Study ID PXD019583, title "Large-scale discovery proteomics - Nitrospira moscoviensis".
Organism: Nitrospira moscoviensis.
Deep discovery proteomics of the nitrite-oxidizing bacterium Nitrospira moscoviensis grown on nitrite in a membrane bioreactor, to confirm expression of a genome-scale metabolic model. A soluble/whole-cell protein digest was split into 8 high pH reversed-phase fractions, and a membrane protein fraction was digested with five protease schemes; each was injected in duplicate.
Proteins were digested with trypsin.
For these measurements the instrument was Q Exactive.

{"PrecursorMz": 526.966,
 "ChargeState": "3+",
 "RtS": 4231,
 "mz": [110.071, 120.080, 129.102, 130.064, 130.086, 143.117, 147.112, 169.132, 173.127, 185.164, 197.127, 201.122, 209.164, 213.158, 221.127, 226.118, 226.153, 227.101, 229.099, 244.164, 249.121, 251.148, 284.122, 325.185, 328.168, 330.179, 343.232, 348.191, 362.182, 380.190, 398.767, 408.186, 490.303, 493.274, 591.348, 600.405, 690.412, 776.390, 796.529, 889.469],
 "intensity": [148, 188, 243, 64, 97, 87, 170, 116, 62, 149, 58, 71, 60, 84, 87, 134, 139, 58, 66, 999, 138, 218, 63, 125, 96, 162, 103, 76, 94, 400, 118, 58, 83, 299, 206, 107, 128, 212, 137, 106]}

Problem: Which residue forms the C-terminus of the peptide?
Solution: Residue: lysine (K).

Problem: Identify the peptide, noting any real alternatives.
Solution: LHELPEGLVTFVPK (prob. 99%)

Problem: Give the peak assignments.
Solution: 110.071 [immonium H], 120.080 [immonium F], 129.102 [y1-H2O], 130.086 [y1-NH3], 147.112 [y1], 169.132 [int VP-CO], 173.127 [int VT-CO], 185.164 [int LV-CO], 197.127 [int VP], 201.122 [int VT], 213.158 [int LV], 221.127 [int TF-CO], 226.153 [y2-H2O], 227.101 [int PE], 244.164 [y2], 249.121 [int TF], 251.148 [b2], 284.122 [int PEG], 330.179 [int VTF-H2O], 343.232 [y3], 348.191 [int VTF], 362.182 [b3-H2O], 380.190 [b3], 490.303 [y4], 493.274 [b4], 591.348 [y5], 690.412 [y6], 776.390 [b7], 889.469 [b8]

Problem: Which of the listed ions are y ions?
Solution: y1, y2, y3, y4, y5 and y6.

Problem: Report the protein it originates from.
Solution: Coproporphyrinogen III oxidase (hemY, A0A0K2G9A8), residues 104 to 117.

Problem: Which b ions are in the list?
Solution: b2, b3, b4, b7 and b8.